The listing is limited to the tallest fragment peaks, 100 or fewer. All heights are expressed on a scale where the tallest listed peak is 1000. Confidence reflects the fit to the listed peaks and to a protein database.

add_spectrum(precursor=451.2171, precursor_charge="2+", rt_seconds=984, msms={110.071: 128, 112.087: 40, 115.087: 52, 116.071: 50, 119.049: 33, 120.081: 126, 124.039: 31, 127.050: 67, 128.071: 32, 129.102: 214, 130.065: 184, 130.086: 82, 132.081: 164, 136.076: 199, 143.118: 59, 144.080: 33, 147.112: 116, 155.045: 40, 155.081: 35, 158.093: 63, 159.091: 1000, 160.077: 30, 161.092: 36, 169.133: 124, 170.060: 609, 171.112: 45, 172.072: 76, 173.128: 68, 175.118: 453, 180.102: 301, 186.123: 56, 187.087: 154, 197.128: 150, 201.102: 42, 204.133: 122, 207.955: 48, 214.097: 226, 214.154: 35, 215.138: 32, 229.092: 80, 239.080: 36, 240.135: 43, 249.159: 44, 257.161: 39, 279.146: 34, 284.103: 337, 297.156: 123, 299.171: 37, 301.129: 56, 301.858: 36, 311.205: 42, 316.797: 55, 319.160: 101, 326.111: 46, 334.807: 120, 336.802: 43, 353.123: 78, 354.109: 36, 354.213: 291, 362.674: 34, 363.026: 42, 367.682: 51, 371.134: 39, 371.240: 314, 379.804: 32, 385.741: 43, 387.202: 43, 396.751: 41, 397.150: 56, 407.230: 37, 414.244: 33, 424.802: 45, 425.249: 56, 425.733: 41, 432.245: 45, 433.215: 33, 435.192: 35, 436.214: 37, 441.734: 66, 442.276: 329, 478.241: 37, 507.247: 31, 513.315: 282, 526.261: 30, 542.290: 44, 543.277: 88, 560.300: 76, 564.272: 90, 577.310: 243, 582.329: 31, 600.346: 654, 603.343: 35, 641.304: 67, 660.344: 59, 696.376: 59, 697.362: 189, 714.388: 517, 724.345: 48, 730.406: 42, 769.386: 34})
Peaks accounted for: 175.118 y1 | 478.241 y4 | 641.304 y5 | 158.093 y1-NH3 | 414.244 y4-CH4SO | 577.310 y5-CH4SO | 724.345 y6-CH4SO | 197.128 b2-CH4SO | 112.087 imm R-NH3 | 136.076 imm Y
Assignment: LM(+15.99)YVM(+15.99)GR 0.90
Molecular formula: C38H64N10O11S2
Theoretical neutral mass: 900.4197 Da
Mass error: -0.1 ppm
Order not shown by the fragments: L1-M2, V4-G6

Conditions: The proteins underwent trypsin digestion. Note that the data were acquired on Q Exactive with HCD fragmentation.